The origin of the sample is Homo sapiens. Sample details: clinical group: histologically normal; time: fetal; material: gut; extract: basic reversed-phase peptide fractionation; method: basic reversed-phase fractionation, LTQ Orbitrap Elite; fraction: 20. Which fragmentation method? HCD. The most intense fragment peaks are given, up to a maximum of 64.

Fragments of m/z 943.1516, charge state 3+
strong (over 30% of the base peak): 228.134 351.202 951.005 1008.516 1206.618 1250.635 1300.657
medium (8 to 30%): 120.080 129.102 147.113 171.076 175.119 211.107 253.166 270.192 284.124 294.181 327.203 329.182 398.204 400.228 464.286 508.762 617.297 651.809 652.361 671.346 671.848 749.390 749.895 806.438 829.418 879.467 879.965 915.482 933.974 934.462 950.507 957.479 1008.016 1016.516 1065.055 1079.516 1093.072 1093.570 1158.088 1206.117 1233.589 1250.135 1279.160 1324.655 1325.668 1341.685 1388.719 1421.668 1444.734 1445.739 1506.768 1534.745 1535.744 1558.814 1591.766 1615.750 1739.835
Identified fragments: y24++ (1206.618), y26++ (1300.657), b2 (228.134), y19++ (951.005), y25++ isotope (1250.635), y20++ (1008.516), y22++ (1093.570), Imm-F (120.080), y25++ (1250.135), y18++ (915.482), y17++ (879.965), y1 (175.119), y15++ (749.895), y13++ (671.848), y23++ (1158.088), y16++ (806.438), y13-NH3 (1325.668), b2-NH3 (211.107), y4 (400.228), b3 (329.182), y13-H2O (1324.655), y21++ (1065.055), b4-H2O (398.204), int PEG (284.124)
Rank 1: VQTSPEGLDAAFIGVPLDTGTSN(deam)RPGAR (0.90)
Modifications: deamidation on N23 | Calculated monoisotopic mass: 2826.4148 Da | Backbone bonds with an ion: 15 of 27 | From protein: Guanidino acid hydrolase, mitochondrial (AGMAT, Q9BSE5) | Residues: 64-91 | Neutral mass: 2826.433 Da | Order taken from the database: V1-Q2, G14-V15, P16-R24, P25-A27